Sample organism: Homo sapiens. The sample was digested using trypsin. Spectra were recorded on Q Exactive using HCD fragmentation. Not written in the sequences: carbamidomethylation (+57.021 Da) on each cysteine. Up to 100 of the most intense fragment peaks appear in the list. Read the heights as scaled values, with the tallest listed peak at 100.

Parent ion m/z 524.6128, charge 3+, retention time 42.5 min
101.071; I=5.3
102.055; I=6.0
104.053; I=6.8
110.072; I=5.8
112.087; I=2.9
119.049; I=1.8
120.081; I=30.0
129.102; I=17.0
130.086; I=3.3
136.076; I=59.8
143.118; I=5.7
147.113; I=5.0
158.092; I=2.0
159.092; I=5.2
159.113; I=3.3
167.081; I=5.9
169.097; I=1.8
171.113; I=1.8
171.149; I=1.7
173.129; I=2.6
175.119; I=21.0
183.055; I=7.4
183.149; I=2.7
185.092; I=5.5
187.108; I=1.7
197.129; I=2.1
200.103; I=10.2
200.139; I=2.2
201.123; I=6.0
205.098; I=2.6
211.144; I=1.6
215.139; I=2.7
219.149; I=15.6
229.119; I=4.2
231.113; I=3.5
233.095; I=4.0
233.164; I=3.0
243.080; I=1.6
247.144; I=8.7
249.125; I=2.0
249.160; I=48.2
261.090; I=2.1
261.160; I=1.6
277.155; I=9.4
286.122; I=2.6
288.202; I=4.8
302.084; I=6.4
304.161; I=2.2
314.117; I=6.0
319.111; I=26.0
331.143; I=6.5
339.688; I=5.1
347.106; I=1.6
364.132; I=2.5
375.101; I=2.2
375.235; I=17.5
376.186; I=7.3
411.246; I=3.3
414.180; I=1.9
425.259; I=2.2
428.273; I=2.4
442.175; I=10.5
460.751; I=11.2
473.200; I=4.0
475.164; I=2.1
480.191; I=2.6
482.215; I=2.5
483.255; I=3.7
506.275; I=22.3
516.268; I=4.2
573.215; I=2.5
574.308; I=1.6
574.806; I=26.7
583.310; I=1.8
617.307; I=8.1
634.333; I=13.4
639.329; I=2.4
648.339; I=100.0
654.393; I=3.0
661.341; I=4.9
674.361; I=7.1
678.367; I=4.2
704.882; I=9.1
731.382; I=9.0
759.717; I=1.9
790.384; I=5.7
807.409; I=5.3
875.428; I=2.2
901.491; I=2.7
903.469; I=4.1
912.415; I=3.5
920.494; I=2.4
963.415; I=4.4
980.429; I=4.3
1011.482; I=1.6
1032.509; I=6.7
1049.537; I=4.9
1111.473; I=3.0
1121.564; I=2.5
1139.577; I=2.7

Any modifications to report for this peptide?
The answer is no.

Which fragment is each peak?
y1 (175.119) | y3 (428.273) | y5 (678.367) | y5^2+ (339.688) | y6 (807.409) | y7 (920.494) | y7^2+ (460.751) | y8 (1049.537) | y9^2+ (574.806) | y10^2+ (648.339) | y11^2+ (704.882) | b2 (277.155) | y1-NH3 (158.092) | y3-NH3 (411.246) | y4-NH3 (574.308) | y5-NH3 (661.341) | y6-NH3 (790.384) | y7-NH3 (903.469) | y8-NH3 (1032.509) | y8-H2O^2+ (516.268) | y10-H2O^2+ (639.329) | a2 (249.160) | int VE-CO (201.123) | int FV-CO (219.149) | int VE (229.119) | int IF-CO (233.164) | int FV (247.144) | int IF (261.160) | int FVE (376.186) | immonium E (102.055) | immonium R-NH3 (112.087) | immonium F (120.081) | immonium Y (136.076)

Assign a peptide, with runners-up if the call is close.
YIFVEIESYPRR
Estimated probability: 99%

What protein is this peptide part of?
Mitochondrial import inner membrane translocase subunit Tim21 (TIMM21, Q9BVV7), residues 225 to 236.

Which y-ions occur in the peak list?
y1, y3, y5, y6, y7, y8, y9, y10 and y11.

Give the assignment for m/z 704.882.
Peak m/z 704.882 -> y11^2+: the last 11 residues (IFVEIESYPRR), charge 2+.